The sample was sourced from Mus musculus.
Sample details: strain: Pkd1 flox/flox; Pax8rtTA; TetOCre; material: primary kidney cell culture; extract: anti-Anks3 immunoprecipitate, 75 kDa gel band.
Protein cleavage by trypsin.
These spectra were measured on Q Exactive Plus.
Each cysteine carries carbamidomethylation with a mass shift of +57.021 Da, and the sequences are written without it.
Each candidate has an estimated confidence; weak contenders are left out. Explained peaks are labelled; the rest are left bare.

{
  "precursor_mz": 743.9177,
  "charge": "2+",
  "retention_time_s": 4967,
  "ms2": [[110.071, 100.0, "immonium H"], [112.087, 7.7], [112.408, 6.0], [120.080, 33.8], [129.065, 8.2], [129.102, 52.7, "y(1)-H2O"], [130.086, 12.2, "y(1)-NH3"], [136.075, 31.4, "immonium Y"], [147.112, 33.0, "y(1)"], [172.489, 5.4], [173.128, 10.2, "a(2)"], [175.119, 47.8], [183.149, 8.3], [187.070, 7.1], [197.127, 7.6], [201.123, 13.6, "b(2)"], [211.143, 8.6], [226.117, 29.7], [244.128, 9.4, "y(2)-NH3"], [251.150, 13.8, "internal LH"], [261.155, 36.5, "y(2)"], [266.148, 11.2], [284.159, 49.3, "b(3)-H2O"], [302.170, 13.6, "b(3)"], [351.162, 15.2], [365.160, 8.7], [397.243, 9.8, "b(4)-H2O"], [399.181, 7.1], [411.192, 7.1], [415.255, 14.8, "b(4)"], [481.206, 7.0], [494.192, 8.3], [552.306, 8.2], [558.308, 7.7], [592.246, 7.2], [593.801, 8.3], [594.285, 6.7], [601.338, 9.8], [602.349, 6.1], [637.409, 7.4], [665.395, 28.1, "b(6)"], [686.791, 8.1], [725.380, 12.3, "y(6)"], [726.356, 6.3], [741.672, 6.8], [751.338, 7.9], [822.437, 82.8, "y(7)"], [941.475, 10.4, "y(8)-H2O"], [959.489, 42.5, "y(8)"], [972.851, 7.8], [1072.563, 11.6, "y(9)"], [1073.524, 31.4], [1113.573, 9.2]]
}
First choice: ISTILHPSTYLNK
ID confidence: 99%
Other possibilities: n/a
Elemental formula: C68H111N17O20
Calculated mass: 1485.8191 Da
Precursor mass error: +1.2 ppm
Intensity explained: 61%
Bond coverage: 8 of 12
Measured neutral mass: 1485.821 Da
Order taken from the database: I1-S2, S8-L11